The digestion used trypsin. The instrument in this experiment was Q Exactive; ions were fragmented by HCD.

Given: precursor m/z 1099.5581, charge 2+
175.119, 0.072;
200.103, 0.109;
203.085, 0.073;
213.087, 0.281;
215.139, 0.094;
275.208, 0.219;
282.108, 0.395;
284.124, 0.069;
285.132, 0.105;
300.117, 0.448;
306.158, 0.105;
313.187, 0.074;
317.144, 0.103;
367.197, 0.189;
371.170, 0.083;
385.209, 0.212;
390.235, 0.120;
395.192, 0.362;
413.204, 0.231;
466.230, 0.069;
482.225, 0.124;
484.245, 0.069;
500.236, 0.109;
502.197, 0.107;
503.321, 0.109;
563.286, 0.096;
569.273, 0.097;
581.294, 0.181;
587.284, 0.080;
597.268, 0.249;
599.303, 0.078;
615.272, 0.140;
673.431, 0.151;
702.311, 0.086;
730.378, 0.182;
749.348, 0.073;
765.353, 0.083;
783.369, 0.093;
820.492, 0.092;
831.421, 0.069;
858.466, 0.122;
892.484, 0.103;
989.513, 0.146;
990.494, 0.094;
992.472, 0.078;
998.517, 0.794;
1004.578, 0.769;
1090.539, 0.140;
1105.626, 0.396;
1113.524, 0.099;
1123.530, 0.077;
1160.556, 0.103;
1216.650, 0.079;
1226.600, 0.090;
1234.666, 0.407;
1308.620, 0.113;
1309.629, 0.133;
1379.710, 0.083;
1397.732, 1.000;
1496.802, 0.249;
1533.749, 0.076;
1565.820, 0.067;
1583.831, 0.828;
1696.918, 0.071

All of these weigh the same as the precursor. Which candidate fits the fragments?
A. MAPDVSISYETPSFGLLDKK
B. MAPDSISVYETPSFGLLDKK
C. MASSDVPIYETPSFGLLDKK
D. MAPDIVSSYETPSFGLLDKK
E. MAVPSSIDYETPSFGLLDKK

B - MAPDSISVYETPSFGLLDKK. Count the b and y ions that match: 12 for A, 17 for B, 11 for C, 12 for D and 11 for E.

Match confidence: confident
Matched peaks: 203.085 (b2); 213.087 (int(PD)); 275.208 (y2); 282.108 (int(PDS-H2O)); 284.124 (int(APD)); 300.117 (int(PDS)); 390.235 (y3); 413.204 (int(PDSI)); 500.236 (int(PDSIS)); 502.197 (b5); 503.321 (y4); 597.268 (b6-H2O); 599.303 (int(PDSISV)); 673.431 (y6); 702.311 (b7); 783.369 (b8-H2O); 820.492 (y7); 892.484 (y16^2+); 989.513 (y18-H2O^2+); 998.517 (y18^2+); 1004.578 (y9); 1105.626 (y10); 1216.650 (y11-H2O); 1234.666 (y11); 1379.710 (y12-H2O); 1397.732 (y12); 1496.802 (y13); 1565.820 (y14-H2O); 1583.831 (y14); 1696.918 (y15)